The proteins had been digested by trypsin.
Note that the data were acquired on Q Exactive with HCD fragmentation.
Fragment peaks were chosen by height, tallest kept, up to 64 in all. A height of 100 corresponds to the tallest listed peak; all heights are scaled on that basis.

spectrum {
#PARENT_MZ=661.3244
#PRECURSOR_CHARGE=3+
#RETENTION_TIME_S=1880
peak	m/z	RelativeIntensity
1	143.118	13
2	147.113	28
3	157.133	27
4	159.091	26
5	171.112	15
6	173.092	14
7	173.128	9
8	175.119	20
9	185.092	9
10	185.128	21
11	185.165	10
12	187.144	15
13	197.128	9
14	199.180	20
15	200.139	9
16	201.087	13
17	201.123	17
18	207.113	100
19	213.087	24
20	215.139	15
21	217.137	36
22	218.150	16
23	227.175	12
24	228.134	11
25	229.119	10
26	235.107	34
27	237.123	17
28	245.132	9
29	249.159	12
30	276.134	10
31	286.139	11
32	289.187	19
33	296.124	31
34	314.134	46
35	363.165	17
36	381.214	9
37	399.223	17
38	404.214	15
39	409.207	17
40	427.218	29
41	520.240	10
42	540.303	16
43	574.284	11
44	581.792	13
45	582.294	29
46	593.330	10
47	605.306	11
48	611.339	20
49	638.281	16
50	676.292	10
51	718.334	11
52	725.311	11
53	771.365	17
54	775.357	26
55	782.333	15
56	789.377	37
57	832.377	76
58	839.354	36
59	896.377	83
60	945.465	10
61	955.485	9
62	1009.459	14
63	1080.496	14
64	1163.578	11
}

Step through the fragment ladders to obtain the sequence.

The 3+ precursor ion, m/z 661.3244, has neutral mass 1980.951 Da.

We read the y series from the C-terminus, starting from water plus a proton (19.018):
y1 147.113: +128.095 = K
y2 218.150: +71.037 = A
y3 289.187: +71.037 = A
y4 404.214: +115.027 = D
y6 638.281: +234.067 = a gap that may be M(+15.99) + S (this step gives no order)
y7 725.311: +87.030 = S
y8 782.333: +57.022 = G
y9 839.354: +57.021 = G
y10 896.377: +57.023 = G
y11 1009.459: +113.082 = L/I
y12 1080.496: +71.037 = A
Final y -> MH+: 901.46 = a gap, not read here

The b series is read from the N-terminus and starts from a proton (1.007):
b2 235.107: +234.100 = a gap that may be A + Y, or F + S, or H + P (this step gives no order)
b3 363.165: +128.058 = Q
b ion 676.292: +313.127 = a gap, not read here
b ion 789.377: +113.085 = L/I

Across the two ladders, b 789.377 to the complement of y 1080.496: 113.09 = L/I

Result: {234.100}Q{313.127}LLALGGGS{234.067}DAAK, incomplete where a mass is shown. Mass does not tell L from I, so L stands for either.

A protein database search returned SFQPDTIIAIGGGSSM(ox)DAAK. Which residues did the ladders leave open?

234.100 Da is SF, whose residues add up to 234.100.
313.127 Da is PDT, whose residues add up to 313.127.
234.067 Da is SM(ox), whose residues add up to 234.067.
Its calculated mass is 1980.946 Da, and the precursor gives 1980.951.

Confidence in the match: 99%
Fragment matches: 147.113 -> y1+, 200.139 -> y2-H2O+, 201.123 -> y2-NH3+, 207.113 -> a2+, 218.150 -> y2+, 228.134 -> IGG internal, 235.107 -> b2+, 289.187 -> y3+, 296.124 -> PDT-H2O internal, 314.134 -> PDT internal, 363.165 -> b3+, 404.214 -> y4+, 427.218 -> PDTI internal, 540.303 -> PDTII internal, 574.284 -> y6-CH4SO+, 611.339 -> PDTIIA internal, 638.281 -> y6+, 676.292 -> b6+, 718.334 -> y8-CH4SO+, 725.311 -> y7+, 771.365 -> b7-H2O+, 775.357 -> y9-CH4SO+, 782.333 -> y8+, 789.377 -> b7+, 832.377 -> y10-CH4SO+, 839.354 -> y9+, 896.377 -> y10+, 945.465 -> y11-CH4SO+, 955.485 -> b9-H2O+, 1009.459 -> y11+, 1080.496 -> y12+